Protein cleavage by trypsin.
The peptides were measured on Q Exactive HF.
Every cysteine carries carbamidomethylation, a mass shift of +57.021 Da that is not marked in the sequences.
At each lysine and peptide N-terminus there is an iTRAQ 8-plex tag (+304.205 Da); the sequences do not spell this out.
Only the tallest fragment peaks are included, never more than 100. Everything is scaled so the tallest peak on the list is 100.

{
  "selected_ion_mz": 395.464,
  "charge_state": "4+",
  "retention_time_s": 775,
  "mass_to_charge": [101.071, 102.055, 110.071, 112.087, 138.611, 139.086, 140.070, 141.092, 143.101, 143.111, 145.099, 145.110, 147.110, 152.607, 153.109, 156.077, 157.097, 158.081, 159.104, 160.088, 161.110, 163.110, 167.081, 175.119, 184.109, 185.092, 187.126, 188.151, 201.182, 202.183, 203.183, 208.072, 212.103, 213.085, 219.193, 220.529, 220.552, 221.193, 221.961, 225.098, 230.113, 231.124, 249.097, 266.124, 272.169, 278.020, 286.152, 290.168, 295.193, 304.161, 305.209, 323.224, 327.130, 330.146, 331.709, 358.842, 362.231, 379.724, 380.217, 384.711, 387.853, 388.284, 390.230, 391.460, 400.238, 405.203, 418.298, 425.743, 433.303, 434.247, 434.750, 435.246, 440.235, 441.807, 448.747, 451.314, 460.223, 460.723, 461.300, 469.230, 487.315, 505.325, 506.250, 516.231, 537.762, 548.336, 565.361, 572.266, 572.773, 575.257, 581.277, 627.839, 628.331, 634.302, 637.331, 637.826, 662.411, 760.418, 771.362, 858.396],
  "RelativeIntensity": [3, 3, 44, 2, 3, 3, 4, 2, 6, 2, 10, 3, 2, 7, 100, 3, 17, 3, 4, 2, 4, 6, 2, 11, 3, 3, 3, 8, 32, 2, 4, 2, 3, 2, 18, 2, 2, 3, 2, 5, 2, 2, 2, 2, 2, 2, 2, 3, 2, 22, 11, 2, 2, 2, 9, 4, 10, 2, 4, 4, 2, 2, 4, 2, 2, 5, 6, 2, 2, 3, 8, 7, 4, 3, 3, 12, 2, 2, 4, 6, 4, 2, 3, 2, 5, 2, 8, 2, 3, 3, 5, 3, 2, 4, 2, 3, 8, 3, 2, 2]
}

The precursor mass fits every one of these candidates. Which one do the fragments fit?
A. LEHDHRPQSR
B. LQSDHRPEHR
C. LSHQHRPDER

Chosen: C (LSHQHRPDER). b and y ions that find a matching peak: 4 for A, 5 for B and 11 for C.

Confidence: 98%
Identified fragments:
* 110.071 = immonium H
* 304.161 = y(2)+
* 305.209 = tag ion
* 175.119 = y(1)+
* 418.298 = b(1)+
* 469.230 = y(7)++
* 581.277 = y(9)++
* 537.762 = y(8)++
* 405.203 = y(6)++
* 358.842 = y(8)+++
* 487.315 = b(2)-H2O+
* 101.071 = immonium Q
* 102.055 = immonium E
* 572.773 = y(9)-NH3++
* 460.723 = y(7)-NH3++
* 505.325 = b(2)+
* 112.087 = immonium R-NH3
* 387.853 = y(9)+++
* 516.231 = y(4)+
* 286.152 = y(2)-H2O+
* 460.223 = y(7)-H2O++
* 572.266 = y(9)-H2O++